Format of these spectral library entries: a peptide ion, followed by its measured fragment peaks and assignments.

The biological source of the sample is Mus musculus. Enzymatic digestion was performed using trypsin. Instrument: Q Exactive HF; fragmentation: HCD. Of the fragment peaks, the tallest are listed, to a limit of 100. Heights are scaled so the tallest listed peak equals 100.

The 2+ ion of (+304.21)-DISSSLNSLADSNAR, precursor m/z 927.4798
157.061 : 1
158.093 : 7 <y1-NH3>
173.129 : 2 <int IS-CO>
175.119 : 15 <y1>
201.124 : 2 <int IS>
202.082 : 6 <int NS>
229.130 : 5 <y2-NH3>
230.170 : 7
232.177 : 2
233.181 : 3
246.156 : 6 <y2>
270.145 : 1
273.119 : 3 <int SNA>
297.156 : 1 <int SLN-H2O>
301.452 : 1
305.215 : 4 <cleaved tag>
315.166 : 2 <int SLN>
323.225 : 2
326.146 : 2
343.172 : 4 <y3-NH3>
348.257 : 2
360.199 : 3 <y3>
370.136 : 2
379.704 : 1
388.146 : 2 <int ADSN>
395.168 : 1
396.152 : 1
412.194 : 2
413.177 : 2
417.221 : 2
419.238 : 1
420.241 : 50 <b1>
429.220 : 5 <y4-H2O>
430.205 : 6 <y4-NH3>
447.231 : 100 <y4>
451.320 : 4
457.215 : 1
459.183 : 1
505.331 : 4 <a2>
527.221 : 1
533.326 : 11 <b2>
534.320 : 2
544.247 : 2 <y5-H2O>
545.230 : 3 <y5-NH3>
545.789 : 2
552.368 : 1
554.795 : 1
562.258 : 6 <y5>
592.362 : 1 <a3>
602.347 : 2 <b3-H2O>
620.358 : 8 <b3>
633.296 : 4 <y6>
647.405 : 1
679.394 : 2 <a4>
689.380 : 4 <b4-H2O>
707.390 : 4 <b4>
729.353 : 1 <y7-NH3>
746.379 : 3 <y7>
758.401 : 1
773.447 : 1
776.412 : 8 <b5-H2O>
791.458 : 2
794.422 : 7 <b5>
815.400 : 2 <y8-H2O>
833.412 : 6 <y8>
889.495 : 4 <b6-H2O>
907.508 : 3 <b6>
918.474 : 1 <p-H2O 2+>
930.428 : 3 <y9-NH3>
947.454 : 4 <y9>
963.579 : 2
1021.550 : 4 <b7>
1060.539 : 3 <y10>
1090.570 : 3 <b8-H2O>
1108.580 : 3 <b8>
1147.573 : 4 <y11>
1203.654 : 1 <b9-H2O>
1234.604 : 4 <y12>
1303.621 : 1 <y13-H2O>
1321.635 : 9 <y13>
1404.710 : 2
1407.729 : 2 <b11>
1416.707 : 4 <y14-H2O>
1417.708 : 4 <y14-H2O 13C>
1434.718 : 30 <y14>
1532.718 : 2
1549.741 : 2
1606.765 : 2
1624.788 : 2
1662.797 : 1
1663.799 : 2
1675.797 : 4
1679.810 : 3
1680.809 : 5
1681.813 : 7
1692.815 : 5
1693.817 : 12
1696.827 : 8
1697.830 : 11
1698.833 : 14
Confidence in the match: firm, 99%

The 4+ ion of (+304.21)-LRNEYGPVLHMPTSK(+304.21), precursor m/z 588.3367
136.076 : 2 <Imm-Y>
155.081 : 1 <int GP>
166.061 : 2
169.134 : 2 <int PV-CO>
171.113 : 11 <int PT-CO>
181.097 : 4 <int PT-H2O>
190.134 : 2
193.109 : 6
197.129 : 1 <int PV>
199.108 : 6 <int PT>
207.161 : 1
223.155 : 2 <int LH-CO>
230.170 : 7
232.177 : 2
233.180 : 2
234.124 : 1
241.112 : 1 <int HM-CO>
251.150 : 3 <int LH>
268.129 : 2
269.107 : 4 <int HM>
302.193 : 1
305.214 : 5 <cleaved tag>
323.224 : 2
330.148 : 1 <int MPT>
344.725 : 2 <b3 2+>
350.719 : 2
368.730 : 7 <y4 2+>
388.288 : 4
395.249 : 2
409.246 : 6 <b4 2+>
418.298 : 3 <b1>
432.246 : 1
451.320 : 16 <y1>
476.781 : 1
480.620 : 1
490.778 : 2 <b5 2+>
495.283 : 1 <b10 3+>
505.292 : 1
507.290 : 2
518.787 : 1
519.289 : 24 <b6 2+>
520.341 : 3 <y2-H2O>
537.349 : 2
538.352 : 40 <y2>
553.818 : 2
559.302 : 1 <b7-NH3 2+>
567.314 : 2
567.815 : 40 <b7 2+>
602.851 : 4
603.352 : 60
608.344 : 1 <b8-H2O 2+>
616.852 : 7
617.349 : 100 <b8 2+>
621.390 : 3 <y3-H2O>
625.864 : 1
631.375 : 1
638.397 : 2
639.400 : 26 <y3>
649.385 : 7
651.897 : 2
659.894 : 17
671.417 : 1 <b3-NH3>
673.390 : 3
673.891 : 61 <b9 2+>
718.442 : 3 <y4-H2O>
728.424 : 6
735.451 : 3
736.453 : 40 <y4>
742.421 : 4 <b10 2+>
800.459 : 2 <b4-NH3>
817.486 : 2 <b4>
867.494 : 2 <y5>
963.524 : 2 <b5-NH3>
980.550 : 1 <b5>
1020.544 : 3 <b6-NH3>
1037.571 : 7 <b6>
1045.561 : 2
1049.574 : 1
1050.578 : 2
1073.556 : 2
1076.568 : 1
1077.570 : 1
1078.573 : 1
1079.574 : 1
1158.644 : 1
1162.660 : 1
1163.662 : 2
1185.641 : 1
1186.641 : 2
1189.649 : 2
1190.653 : 2
1191.659 : 3
1192.657 : 3
1205.697 : 10 <a8>
1233.691 : 11 <b8>
1318.780 : 12 <a9>
1346.775 : 10 <b9>
Confidence in the match: firm, 99%

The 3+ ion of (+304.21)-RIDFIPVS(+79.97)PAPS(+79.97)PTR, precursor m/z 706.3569
120.081 : 6 <Imm-F>
139.087 : 3
141.102 : 2 <int PA-CO>
158.092 : 4 <y1-NH3>
167.082 : 11
169.097 : 2 <int PA>
169.134 : 6 <int PV-CO>
175.119 : 15 <y1>
195.077 : 5
197.129 : 3 <int PV>
210.124 : 2
230.170 : 2
231.162 : 5 <b1 2+>
238.119 : 10
266.150 : 8 <int PAP>
296.124 : 4
296.217 : 3
305.215 : 2 <cleaved tag>
309.225 : 8
311.183 : 3
319.139 : 2 <y5 2+>
323.225 : 2
335.208 : 3
336.212 : 4 <b3-H2O 2+>
344.715 : 3
345.217 : 100 <b3 2+>
355.209 : 3 <y3-H2O>
356.193 : 3 <y3-NH3>
363.203 : 3
373.219 : 24 <y3>
388.706 : 3
392.193 : 3
404.754 : 3
406.245 : 2
418.751 : 23 <b4 2+>
425.214 : 3
434.240 : 6
435.199 : 3
438.241 : 2
442.241 : 2 <y4-H3PO4>
444.289 : 3
451.320 : 4
453.209 : 4
461.296 : 17
461.315 : 3 <b1>
470.236 : 8
475.293 : 15 <b5 2+>
479.261 : 2
486.767 : 3
509.822 : 2
521.283 : 3
522.267 : 6
523.820 : 13 <b6 2+>
528.291 : 3
529.291 : 4
532.303 : 2
534.309 : 3
539.294 : 46 <y5-H3PO4>
557.306 : 3
559.356 : 3
573.354 : 3 <b7 2+>
600.314 : 2
607.865 : 16 <b8-H3PO4 2+>
610.331 : 4 <y6-H3PO4>
641.038 : 7
641.372 : 18
642.393 : 5
647.041 : 3
647.376 : 6
656.391 : 6 <b9-H3PO4 2+>
672.400 : 11 <b3-NH3>
689.427 : 20 <b3>
691.910 : 4 <b10-H3PO4 2+>
692.412 : 4 <b10-H3PO4 2+ 13C>
725.395 : 3
776.406 : 6
794.416 : 4
804.401 : 2
819.469 : 7 <b4-NH3>
836.496 : 16 <b4>
875.475 : 5
880.484 : 2
880.986 : 5
881.487 : 8
883.493 : 5
883.995 : 7
889.991 : 2
890.491 : 3
892.500 : 2
903.470 : 2
921.585 : 12 <a5>
932.552 : 3 <b5-NH3>
949.580 : 13 <b5>
972.527 : 22
990.537 : 6
1054.585 : 2
1117.707 : 2
1214.730 : 2 <b8-H3PO4>
1232.679 : 9
1250.690 : 3
Confidence in the match: firm, 99%

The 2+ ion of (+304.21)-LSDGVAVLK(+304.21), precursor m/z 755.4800
120.081 : 8
136.062 : 4
136.076 : 5
138.055 : 21
145.050 : 5
152.057 : 5
157.097 : 3 <int GV>
159.092 : 3
167.082 : 5
168.066 : 3
169.097 : 3
169.134 : 7
173.150 : 4
175.119 : 15
175.157 : 3
179.170 : 4
183.149 : 6
186.076 : 3
195.077 : 4
195.113 : 4
197.129 : 4
199.107 : 4
204.087 : 3
213.087 : 3
226.119 : 4
228.134 : 3 <int GVA>
230.170 : 46
232.177 : 12
233.180 : 16
241.082 : 3
248.194 : 10
272.172 : 4
288.203 : 6
297.202 : 3
301.453 : 9
304.230 : 4
305.214 : 50 <cleaved tag>
313.151 : 3
321.209 : 4
322.241 : 6
323.225 : 34
348.257 : 6
365.228 : 3
374.236 : 3
376.252 : 9
381.213 : 5
388.288 : 20
390.303 : 20 <a1>
406.262 : 3
418.299 : 47 <b1>
419.257 : 8
420.241 : 6
430.193 : 5
433.273 : 7
434.257 : 8
441.233 : 3
450.317 : 5
451.320 : 100 <y1>
457.211 : 6
461.305 : 4
475.321 : 7
477.336 : 3 <a2>
505.331 : 10 <b2>
520.306 : 3
521.290 : 14
522.358 : 5
548.298 : 6
548.374 : 7
552.368 : 15
562.351 : 3
564.404 : 42 <y2>
580.364 : 5
602.347 : 3 <b3-H2O>
620.358 : 43 <b3>
634.374 : 7
663.473 : 16 <y3>
677.379 : 24 <b4>
692.373 : 5
720.709 : 5
734.510 : 23 <y4>
748.454 : 18 <a5>
763.414 : 7
774.456 : 3
776.448 : 41 <b5>
819.489 : 5 <a6>
829.474 : 3 <b6-H2O>
847.486 : 42 <b6>
883.624 : 3
890.601 : 18 <y6>
918.557 : 3 <a7>
946.506 : 4
946.554 : 35 <b7>
1005.547 : 3
1059.637 : 13 <b8>
1092.660 : 7 <y8>
1120.569 : 4
1205.739 : 3
1349.815 : 7
1353.819 : 4
1354.829 : 7
Confidence in the match: firm, 99%

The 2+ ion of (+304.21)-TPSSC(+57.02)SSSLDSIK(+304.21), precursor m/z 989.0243
120.081 : 3
136.062 : 21
136.076 : 5
138.055 : 15
141.102 : 7
152.057 : 16
155.082 : 3
157.097 : 4
167.082 : 7
169.097 : 9
173.150 : 7
175.119 : 6
179.170 : 6
183.150 : 3
185.092 : 4
195.077 : 5
197.129 : 7
201.124 : 3
204.087 : 5
212.505 : 26
213.087 : 3
226.119 : 10
230.170 : 39
232.177 : 4
233.180 : 12
240.134 : 12
240.146 : 3
241.082 : 5
248.194 : 8
254.114 : 4
268.141 : 8
301.465 : 7
304.211 : 4
305.214 : 47 <cleaved tag>
323.225 : 20
329.194 : 5
330.060 : 3
334.241 : 6
337.187 : 4
342.129 : 3
348.257 : 4
361.232 : 3
362.236 : 36
362.273 : 7
369.225 : 3
374.236 : 3
376.252 : 4
378.267 : 29 <a1>
380.230 : 3
388.251 : 11
388.288 : 22
406.262 : 80 <b1>
418.299 : 4
425.239 : 5
433.273 : 5
450.317 : 5
451.320 : 100 <y1>
457.212 : 4
473.206 : 4
480.221 : 8
492.043 : 3
549.243 : 14
562.352 : 6 <a3>
564.404 : 11 <y2>
580.363 : 13
590.348 : 9 <b3>
637.421 : 4
651.436 : 54 <y3>
677.379 : 7 <b4>
679.430 : 3
686.857 : 5
688.126 : 4
748.454 : 3 <y4-H2O>
763.892 : 4
766.464 : 12 <y4>
770.314 : 4
773.389 : 3
776.484 : 16
791.404 : 4
809.415 : 3
879.547 : 4 <y5>
921.361 : 8
924.445 : 4 <b6>
944.576 : 10
961.602 : 5
966.579 : 6 <y6>
1011.473 : 5 <b7>
1053.613 : 5 <y7>
1080.495 : 3 <b8-H2O>
1098.504 : 4 <b8>
1140.641 : 3 <y8>
1193.580 : 3 <b9-H2O>
1211.587 : 3 <b9>
1308.606 : 4 <b10-H2O>
1326.616 : 15 <b10>
1413.647 : 6 <b11>
1474.739 : 3 <y11>
1553.777 : 3 <y12-H2O>
1571.788 : 8 <y12>
1821.914 : 4
Confidence in the match: firm, 99%